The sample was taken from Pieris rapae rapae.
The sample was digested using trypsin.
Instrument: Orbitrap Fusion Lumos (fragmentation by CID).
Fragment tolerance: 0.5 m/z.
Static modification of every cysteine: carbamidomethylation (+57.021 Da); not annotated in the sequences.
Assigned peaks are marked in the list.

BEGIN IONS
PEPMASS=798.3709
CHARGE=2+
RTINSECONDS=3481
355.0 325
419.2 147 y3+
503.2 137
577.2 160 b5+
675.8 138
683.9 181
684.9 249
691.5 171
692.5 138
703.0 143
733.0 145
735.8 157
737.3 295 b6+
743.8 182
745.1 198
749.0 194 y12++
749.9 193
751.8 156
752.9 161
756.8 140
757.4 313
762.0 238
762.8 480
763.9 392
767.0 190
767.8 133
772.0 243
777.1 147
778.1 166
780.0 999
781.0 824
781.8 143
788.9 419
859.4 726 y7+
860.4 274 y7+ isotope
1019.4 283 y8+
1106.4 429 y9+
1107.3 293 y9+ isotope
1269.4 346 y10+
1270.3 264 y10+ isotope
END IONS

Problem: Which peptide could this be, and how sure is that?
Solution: VNIYSCPETIDER, very strong, 99%